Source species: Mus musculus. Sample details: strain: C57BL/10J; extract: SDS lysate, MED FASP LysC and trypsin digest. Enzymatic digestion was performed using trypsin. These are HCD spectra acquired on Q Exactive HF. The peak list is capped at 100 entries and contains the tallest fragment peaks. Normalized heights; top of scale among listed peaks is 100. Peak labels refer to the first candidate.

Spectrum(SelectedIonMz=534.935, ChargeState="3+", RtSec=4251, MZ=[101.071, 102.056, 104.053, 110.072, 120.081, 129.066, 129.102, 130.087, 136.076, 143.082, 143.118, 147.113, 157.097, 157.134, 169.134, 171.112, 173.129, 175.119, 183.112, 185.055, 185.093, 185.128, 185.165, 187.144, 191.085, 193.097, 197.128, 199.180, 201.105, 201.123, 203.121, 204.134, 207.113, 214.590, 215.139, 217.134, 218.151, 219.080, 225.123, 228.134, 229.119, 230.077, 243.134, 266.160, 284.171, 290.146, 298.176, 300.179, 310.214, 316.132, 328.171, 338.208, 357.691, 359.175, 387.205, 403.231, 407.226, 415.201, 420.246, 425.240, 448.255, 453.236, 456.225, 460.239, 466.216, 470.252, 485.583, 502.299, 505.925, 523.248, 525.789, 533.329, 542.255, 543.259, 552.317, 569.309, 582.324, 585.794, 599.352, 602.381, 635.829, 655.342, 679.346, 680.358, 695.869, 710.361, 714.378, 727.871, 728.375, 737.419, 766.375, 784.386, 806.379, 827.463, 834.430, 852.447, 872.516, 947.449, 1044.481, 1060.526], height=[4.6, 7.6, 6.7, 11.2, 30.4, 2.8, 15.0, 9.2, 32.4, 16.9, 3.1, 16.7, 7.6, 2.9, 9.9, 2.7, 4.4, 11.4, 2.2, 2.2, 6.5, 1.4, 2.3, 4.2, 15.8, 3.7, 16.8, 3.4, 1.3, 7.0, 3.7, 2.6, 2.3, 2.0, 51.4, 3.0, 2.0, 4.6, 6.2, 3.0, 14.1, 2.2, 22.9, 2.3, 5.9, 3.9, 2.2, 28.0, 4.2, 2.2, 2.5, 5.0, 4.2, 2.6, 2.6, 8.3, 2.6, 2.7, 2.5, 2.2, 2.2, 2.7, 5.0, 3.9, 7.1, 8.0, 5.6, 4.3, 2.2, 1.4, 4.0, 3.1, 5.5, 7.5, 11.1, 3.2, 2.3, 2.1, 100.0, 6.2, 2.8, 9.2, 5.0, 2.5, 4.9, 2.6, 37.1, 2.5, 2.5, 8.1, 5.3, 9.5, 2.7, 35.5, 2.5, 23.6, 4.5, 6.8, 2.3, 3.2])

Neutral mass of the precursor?
That works out to 1601.783 Da: (m/z − 1.00728) × 3.

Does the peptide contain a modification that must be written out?
No.

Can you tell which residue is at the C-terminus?
Lysine, K.

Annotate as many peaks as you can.
y1 at 147.113, y2 at 284.171, y3 2+ at 207.113, y4 at 542.255, y5 at 655.342, y5 2+ at 328.171, y6 at 784.386, y7 at 947.449, y8 at 1060.526, y12 3+ at 505.925, b2 at 185.093, b3 at 316.132, b4 at 415.201, b5 at 543.259, y1-H2O at 129.102, y1-NH3 at 130.087, y2-H2O at 266.160, y6-H2O at 766.375, y9-H2O 2+ at 585.794, a2 at 157.097, a4 at 387.205, Imm-Q at 101.071, Imm-E at 102.056, Imm-M at 104.053, Imm-H at 110.072, Imm-Y at 136.076

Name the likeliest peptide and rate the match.
SPMVQIYELEEHK - secure
Probably mixed in: SMDGFLSSVK (2+), giving b2 at 219.080, y4 at 420.246, y5 at 533.329, y7 at 737.419, y8 at 852.447